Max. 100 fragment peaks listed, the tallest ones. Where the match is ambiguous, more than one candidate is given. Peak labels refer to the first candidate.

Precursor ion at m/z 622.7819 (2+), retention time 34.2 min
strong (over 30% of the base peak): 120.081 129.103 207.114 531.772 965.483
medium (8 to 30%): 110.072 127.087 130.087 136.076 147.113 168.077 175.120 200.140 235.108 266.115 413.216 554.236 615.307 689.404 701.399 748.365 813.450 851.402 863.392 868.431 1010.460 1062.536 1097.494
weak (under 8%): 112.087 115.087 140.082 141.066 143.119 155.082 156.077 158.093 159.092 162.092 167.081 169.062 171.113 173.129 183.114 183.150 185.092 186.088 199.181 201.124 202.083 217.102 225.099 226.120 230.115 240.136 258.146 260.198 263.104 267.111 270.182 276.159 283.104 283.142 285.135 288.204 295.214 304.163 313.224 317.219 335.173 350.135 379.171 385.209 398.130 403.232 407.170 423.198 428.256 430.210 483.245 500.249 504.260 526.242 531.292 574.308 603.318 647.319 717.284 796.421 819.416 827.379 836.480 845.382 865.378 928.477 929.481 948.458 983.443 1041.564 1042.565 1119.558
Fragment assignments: 147.113 y1; 276.159 y2; 413.216 y3; 500.249 y4; 647.319 y5; 748.365 y6; 863.392 y7; 1010.460 y8; 1097.494 y9; 235.108 b2; 129.103 y1-H2O; 130.087 y1-NH3; 258.146 y2-H2O; 845.382 y7-H2O; 423.198 y7-H2O²⁺; 207.114 a2; 350.135 internal-SFD; 110.072 imm H; 120.081 imm F
Proposed sequence: FSFDTFSHEK
Estimated confidence: almost certain, 99%
Elemental formula: C58H77N13O18; Theoretical neutral mass: 1243.5510 Da; Error: -1.4 ppm; Matched intensity: 36%; Bonds covered: 9 of 9; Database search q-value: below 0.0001; Precursor neutral mass: 1243.549 Da

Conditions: For digestion, trypsin was used. Fragmentation technique: HCD.